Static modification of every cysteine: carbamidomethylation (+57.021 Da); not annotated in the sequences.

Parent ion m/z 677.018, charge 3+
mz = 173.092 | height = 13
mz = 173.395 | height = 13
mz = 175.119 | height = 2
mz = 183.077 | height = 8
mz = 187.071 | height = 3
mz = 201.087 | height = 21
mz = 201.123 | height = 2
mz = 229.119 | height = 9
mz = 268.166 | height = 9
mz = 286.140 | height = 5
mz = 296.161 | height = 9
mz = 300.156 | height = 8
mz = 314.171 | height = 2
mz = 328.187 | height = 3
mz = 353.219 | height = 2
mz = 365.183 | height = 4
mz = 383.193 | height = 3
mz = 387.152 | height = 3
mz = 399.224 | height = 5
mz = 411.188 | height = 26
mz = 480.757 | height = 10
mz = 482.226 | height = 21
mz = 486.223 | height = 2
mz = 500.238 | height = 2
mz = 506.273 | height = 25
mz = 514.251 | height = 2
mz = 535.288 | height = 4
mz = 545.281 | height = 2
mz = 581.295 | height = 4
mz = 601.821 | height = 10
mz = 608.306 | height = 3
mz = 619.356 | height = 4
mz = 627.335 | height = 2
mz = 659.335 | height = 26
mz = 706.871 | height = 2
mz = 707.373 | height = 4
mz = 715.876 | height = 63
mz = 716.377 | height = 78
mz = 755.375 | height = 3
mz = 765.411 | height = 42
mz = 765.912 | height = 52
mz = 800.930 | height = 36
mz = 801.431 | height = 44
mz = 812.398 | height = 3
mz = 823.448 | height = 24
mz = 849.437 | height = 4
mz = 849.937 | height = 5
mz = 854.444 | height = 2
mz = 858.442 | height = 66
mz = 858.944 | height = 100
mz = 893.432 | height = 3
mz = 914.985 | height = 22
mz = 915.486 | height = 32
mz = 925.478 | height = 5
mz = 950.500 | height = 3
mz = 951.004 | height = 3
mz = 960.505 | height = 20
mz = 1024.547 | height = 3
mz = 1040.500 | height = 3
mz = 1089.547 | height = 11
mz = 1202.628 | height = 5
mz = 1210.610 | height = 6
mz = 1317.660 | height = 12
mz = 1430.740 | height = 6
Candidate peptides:
- EAIDAVIDLEHFGLPFSR	high, 99%
Elemental formula: C93H141N23O28; Calculated monoisotopic mass: 2028.0316 Da; Intensity explained: 93%; Cleavages seen: 14 of 17; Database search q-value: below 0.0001; Protein: Succinate dehydrogenase flavoprotein subunit (sdhA, A0A0D8FVX5); Measured neutral mass: 2028.032 Da
Fragment annotation:
173.092  a2
175.119  y1
183.077  b2-H2O
187.071  int DA
201.087  b2
201.123  int ID-CO
229.119  int ID
268.166  int GLP
286.140  int DAV
296.161  b3-H2O
300.156  int AID
314.171  b3
328.187  int VID
399.224  int IDAV
411.188  b4-H2O
480.757  y8(2+)
482.226  b5-H2O
500.238  b5
506.273  y4
545.281  y9(2+)
581.295  b6-H2O
601.821  y10(2+)
619.356  y5
659.335  y11(2+)
706.871  y12-H2O(2+)
707.373  y12-H2O(2+) isotope
715.876  y12(2+)
716.377  y12(2+) isotope
765.411  y13(2+)
765.912  y13(2+) isotope
800.930  y14(2+)
801.431  y14(2+) isotope
823.448  y7
849.437  y15-H2O(2+)
849.937  y15-NH3(2+)
858.442  y15(2+)
858.944  y15(2+) isotope
914.985  y16(2+)
915.486  y16(2+) isotope
950.500  y17(2+)
951.004  y17(2+) isotope
960.505  y8
1089.547  y9
1202.628  y10
1317.660  y11
1430.740  y12

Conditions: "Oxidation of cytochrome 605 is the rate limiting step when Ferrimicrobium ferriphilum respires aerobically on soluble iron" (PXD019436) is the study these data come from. The biological source of the sample is Ferrimicrobium acidiphilum DSM 19497. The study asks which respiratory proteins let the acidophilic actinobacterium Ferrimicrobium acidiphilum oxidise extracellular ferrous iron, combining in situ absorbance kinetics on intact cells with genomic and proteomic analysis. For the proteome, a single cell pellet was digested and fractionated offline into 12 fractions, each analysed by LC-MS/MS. Conditions of this sample: run type: fraction series; strain: DSM 19497; material: cells; fraction: basic reverse phase fraction 01. Proteins were subjected to digestion with trypsin. Peptides were fragmented with HCD and the spectra were recorded on Orbitrap Fusion.